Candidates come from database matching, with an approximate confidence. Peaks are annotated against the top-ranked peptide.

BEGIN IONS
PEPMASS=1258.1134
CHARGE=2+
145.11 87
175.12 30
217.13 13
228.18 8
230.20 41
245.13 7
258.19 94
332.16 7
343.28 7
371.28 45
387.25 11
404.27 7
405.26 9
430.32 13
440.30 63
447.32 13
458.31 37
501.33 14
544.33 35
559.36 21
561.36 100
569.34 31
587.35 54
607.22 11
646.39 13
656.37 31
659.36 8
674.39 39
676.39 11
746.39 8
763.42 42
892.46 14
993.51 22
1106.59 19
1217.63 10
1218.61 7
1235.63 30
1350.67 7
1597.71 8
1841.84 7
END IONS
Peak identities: 175.12 y1 | 447.32 y2 | 561.36 y3 | 676.39 y4 | 763.42 y5 | 892.46 y6 | 993.51 y7 | 1106.59 y8 | 1235.63 y9 | 1350.67 y10 | 1597.71 y12 | 1841.84 y14 | 258.19 b1 | 371.28 b2 | 458.31 b3 | 587.35 b4 | 674.39 b5 | 544.33 y3-NH3 | 659.36 y4-NH3 | 746.39 y5-NH3 | 1217.63 y9-H2O | 1218.61 y9-NH3 | 440.30 b3-H2O | 569.34 b4-H2O | 656.37 b5-H2O | 230.20 a1 | 343.28 a2 | 430.32 a3 | 559.36 a4 | 646.39 a5 | 217.13 int PF-CO | 245.13 int PF | 332.16 int SPF | 387.25 int NK(+144.10) | 607.22 int PFSC(+57.02)D | 145.11 whole tag
Call: (+144.10)-LLSESPFSC(+57.02)DELTESDNK(+144.10)R, probability 0.99
Formula: C100[13C]6H171N27[15N]2O39S | Precursor error: -1.2 ppm | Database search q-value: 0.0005 | Taxon: Mus musculus | Observed mass: 2514.212 Da

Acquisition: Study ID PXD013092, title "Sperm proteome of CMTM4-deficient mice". Sample origin: Mus musculus. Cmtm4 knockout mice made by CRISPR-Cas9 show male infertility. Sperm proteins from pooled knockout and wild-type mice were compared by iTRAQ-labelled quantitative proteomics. Conditions of this sample: material: sperm; itraq mix: Cmtm4 knockout and wild type. Proteolytic enzyme: trypsin. The spectra were recorded on Q Exactive.